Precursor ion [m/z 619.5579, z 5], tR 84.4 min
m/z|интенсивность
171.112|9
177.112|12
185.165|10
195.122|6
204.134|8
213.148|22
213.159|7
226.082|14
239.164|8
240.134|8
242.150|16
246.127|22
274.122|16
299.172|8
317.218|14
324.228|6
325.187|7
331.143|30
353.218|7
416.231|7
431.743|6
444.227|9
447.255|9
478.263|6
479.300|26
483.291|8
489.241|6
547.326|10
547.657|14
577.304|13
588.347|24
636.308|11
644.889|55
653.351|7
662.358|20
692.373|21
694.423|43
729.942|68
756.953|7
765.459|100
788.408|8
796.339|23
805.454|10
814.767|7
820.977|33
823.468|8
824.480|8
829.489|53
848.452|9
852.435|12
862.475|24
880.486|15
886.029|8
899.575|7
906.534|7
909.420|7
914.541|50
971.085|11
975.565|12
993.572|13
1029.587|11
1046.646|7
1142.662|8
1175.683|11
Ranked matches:
* ENQKPLLGIC[Carbamidomethyl]LGLQAAVIEFARNKLGLK (99%)
Modified residues: carbamidomethylation on C10; Formula: C139H237N39O38S; Mass error: -0.0 ppm; Matched intensity: 74%; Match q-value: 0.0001; Species: Drosophila melanogaster; Order not fixed by the main ion series: E1-L7, A21-L25, G26-K28
Peak assignments: y3 at 317.22; y8 at 899.58; y9 at 1046.65; y10 at 1175.68; y10^2+ at 588.35; y11^2+ at 644.89; y12^2+ at 694.42; y13^2+ at 729.94; y14^2+ at 765.46; y15^2+ at 829.49; y16^2+ at 886.03; y17^2+ at 914.54; y18^2+ at 971.09; b7 at 823.47; b8 at 880.49; b9 at 993.57; b10^2+ at 577.30; b12^2+ at 662.36; y14-NH3^2+ at 756.95; y15-NH3^2+ at 820.98; b2-H2O at 226.08; b6-H2O at 692.37; b7-H2O at 805.45; b8-H2O at 862.48; b8-H2O^2+ at 431.74; b9-H2O at 975.57; b12-H2O^2+ at 653.35; int. LG at 171.11; int. VI-CO at 185.17; int. VI at 213.16; int. LQ at 242.15; int. IC[Carbamidomethyl]-CO at 246.13; int. IC[Carbamidomethyl] at 274.12; int. GLQ at 299.17; int. PLL at 324.23; int. GIC[Carbamidomethyl] at 331.14; int. LGIC[Carbamidomethyl] at 444.23

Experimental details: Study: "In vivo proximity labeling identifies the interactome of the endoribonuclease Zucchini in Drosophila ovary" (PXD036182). Organism of origin: Drosophila melanogaster. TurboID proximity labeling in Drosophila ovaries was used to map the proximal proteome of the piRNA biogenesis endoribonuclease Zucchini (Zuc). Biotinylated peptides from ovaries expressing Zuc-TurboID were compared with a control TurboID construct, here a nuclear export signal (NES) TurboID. Sample details: material: ovary; genotype: transgenic Zucchini-TurboID; treatment: bait: Zucchini-TurboID; extract: streptavidin-enriched biotinylated peptides. Protein cleavage by trypsin. Note that the data were acquired on Orbitrap Eclipse with HCD fragmentation.